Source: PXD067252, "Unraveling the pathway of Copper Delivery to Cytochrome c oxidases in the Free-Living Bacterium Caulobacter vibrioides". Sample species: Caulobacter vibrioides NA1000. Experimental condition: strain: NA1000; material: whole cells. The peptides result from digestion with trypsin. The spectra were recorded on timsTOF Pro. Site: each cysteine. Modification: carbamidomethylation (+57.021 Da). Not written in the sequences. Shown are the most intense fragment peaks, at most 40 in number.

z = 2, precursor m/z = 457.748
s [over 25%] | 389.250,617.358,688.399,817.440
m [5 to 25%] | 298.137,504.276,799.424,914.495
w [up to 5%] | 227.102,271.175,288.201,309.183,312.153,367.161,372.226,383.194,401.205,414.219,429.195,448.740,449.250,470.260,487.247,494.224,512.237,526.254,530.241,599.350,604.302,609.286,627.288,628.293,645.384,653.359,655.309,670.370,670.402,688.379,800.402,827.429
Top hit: PEALDTIR
Certainty: very high, 99%
Other possibilities: n/a
PTMs: none; Chemical formula: C39H67N11O14; Cleavages seen: 6 of 7; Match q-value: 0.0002; Protein match: Threonine--tRNA ligase (thrS, B8GZS7); Measured neutral mass: 913.481 Da; Order not fixed by the main ion series: I7-R8
Peak annotations:
227.102 → b2
271.175 → y2-NH3
288.201 → y2
298.137 → b3
309.183 → y5++
372.226 → y3-NH3
389.250 → y3
401.205 → int. ALDT
429.195 → int. EALD
448.740 → precursor-H2O++
487.247 → y4-NH3
504.276 → y4
526.254 → b5
599.350 → y5-H2O
609.286 → b6-H2O
617.358 → y5
627.288 → b6
688.399 → y6
799.424 → y7-H2O
800.402 → y7-NH3
817.440 → y7
914.495 → precursor